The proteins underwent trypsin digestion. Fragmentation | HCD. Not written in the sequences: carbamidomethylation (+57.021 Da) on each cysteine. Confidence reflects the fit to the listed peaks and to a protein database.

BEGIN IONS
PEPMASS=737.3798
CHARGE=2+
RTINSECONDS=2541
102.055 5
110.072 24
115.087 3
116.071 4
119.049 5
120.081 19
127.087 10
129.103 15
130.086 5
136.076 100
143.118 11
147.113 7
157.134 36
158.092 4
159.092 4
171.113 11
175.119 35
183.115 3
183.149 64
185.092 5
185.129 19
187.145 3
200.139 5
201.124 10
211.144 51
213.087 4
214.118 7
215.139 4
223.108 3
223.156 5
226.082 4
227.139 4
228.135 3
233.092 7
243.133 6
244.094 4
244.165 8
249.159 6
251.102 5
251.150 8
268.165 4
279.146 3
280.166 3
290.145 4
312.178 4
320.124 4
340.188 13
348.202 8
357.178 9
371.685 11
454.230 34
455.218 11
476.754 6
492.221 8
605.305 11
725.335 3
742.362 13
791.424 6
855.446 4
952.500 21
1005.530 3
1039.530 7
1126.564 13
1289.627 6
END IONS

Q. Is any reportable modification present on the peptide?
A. Yes, the following: oxidation on W10.

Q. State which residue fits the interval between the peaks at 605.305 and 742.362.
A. Observed difference: 137.057. Matching residue: histidine (H). Residue mass: 137.059.

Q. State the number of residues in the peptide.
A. Number of residues: 12.

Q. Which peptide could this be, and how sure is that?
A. ALYSSPIHIW[+15.9949]DR
Conf.: 0.90

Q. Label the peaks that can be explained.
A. imm(H) (110.072); imm(Y) (136.076); a2 (157.134); y1-NH3 (158.092); imm(W) (159.092); y1 (175.119); int(PI-CO) (183.149); int(SP) (185.092); b2 (185.129); int(PI) (211.144); int(YS-CO) (223.108); int(IH-CO) (223.156); int(YS-H2O) (233.092); int(YS) (251.102); int(IH) (251.150); y2 (290.145); int(PIH) (348.202); y7^2+ (476.754); y3 (492.221); y4 (605.305); y5-NH3 (725.335); y5 (742.362); y6 (855.446); y7 (952.500); y8 (1039.530); y9 (1126.564); y10 (1289.627)

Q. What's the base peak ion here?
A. The ion observed at m/z 136.076 is imm(Y). It represents the immonium ion of tyrosine.